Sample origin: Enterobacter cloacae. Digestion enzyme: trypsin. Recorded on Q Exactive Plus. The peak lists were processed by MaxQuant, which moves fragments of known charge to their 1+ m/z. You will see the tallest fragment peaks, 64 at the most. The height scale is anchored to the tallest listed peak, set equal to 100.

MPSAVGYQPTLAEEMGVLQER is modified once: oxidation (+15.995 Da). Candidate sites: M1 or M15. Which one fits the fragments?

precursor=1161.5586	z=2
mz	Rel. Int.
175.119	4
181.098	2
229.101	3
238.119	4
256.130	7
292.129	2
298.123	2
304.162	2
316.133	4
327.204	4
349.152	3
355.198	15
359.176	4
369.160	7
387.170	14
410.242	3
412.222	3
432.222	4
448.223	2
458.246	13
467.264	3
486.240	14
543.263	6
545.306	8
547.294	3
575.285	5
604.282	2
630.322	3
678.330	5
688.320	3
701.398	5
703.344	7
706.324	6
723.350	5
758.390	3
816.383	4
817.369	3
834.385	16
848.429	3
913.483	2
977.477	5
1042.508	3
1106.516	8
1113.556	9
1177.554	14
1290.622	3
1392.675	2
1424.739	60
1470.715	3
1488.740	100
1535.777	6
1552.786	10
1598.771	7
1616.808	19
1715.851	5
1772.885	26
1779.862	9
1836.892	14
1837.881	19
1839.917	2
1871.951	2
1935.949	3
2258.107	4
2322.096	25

Result: site M15, MPSAVGYQPTLAEEM(+15.99)GVLQER. Looking at b_8 at 834.385, y_13 at 1488.740 and y_14 at 1616.808, the match is with M15, not with M1.

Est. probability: 0.99
Annotated peaks: 175.119: y_1, 304.162: y_2, 432.222: y_3, 545.306: y_4, 701.398: y_6, 848.429: y_7, 977.477: y_8, 1106.516: y_9, 1177.554: y_10, 1488.740: y_13, 1616.808: y_14, 1779.862: y_15, 1836.892: y_16, 1935.949: y_17, 229.101: b_2, 316.133: b_3, 387.170: b_4, 486.240: b_5, 543.263: b_6, 706.324: b_7, 834.385: b_8, 1113.556: y_10-64, 1424.739: y_13-64, 1470.715: y_13-18, 1598.771: y_14-18, 1772.885: y_16-64, 1871.951: y_17-64, 298.123: b_3-18, 369.160: b_4-18, 688.320: b_7-18, 816.383: b_8-18, 359.176: a_4, 458.246: a_5, 678.330: a_7, 238.119: PSA-18 internal, 256.130: PSA internal, 292.129: YQ internal, 349.152: GYQ internal, 355.198: PSAV internal, 412.222: PSAVG internal, 448.223: VGYQ internal, 575.285: PSAVGY internal, 1837.881: y_16 M+1